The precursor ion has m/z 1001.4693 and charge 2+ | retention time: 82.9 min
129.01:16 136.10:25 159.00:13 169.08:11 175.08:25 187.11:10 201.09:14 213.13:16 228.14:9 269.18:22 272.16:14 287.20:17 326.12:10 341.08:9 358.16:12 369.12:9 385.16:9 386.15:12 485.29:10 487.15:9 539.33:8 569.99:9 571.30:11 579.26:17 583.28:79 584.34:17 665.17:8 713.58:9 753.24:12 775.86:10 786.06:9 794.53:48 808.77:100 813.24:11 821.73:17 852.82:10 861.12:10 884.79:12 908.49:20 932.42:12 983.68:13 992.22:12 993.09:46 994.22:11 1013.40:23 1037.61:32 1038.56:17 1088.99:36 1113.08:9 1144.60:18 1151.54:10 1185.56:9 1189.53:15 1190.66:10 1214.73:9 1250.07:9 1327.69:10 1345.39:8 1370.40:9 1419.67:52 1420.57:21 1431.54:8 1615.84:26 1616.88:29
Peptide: GELDRIEQESFDFFNR [almost certain]
Modified residues: none; Calculated monoisotopic mass: 2000.9228 Da; Precursor error: +0.6 ppm; Intensity explained: 33%; Bond coverage: 7 of 15; Measured neutral mass: 2000.924 Da; Order not fixed by the main ion series: G1-E2, L3-D4, I6-E7, Q8-E9, S10-D12, F13-N15
Interpreted peaks: a2 at 159.00, b2-H2O at 169.08, y1 at 175.08, b2 at 187.11, a3 or y2-NH3 at 272.16, b5 at 571.30, y4 at 583.28, y4 13C at 584.34, y12++ at 794.53, b7 at 813.24, y14++ at 908.49, y7 at 932.42, y9 at 1189.53, y9 13C at 1190.66, b12 at 1419.67, b12 13C at 1420.57, y11 at 1431.54

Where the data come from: The digesting enzyme was trypsin. Fragmentation by HCD; spectra measured on Orbitrap Fusion. Fragment m/z values are accurate only to about 0.5.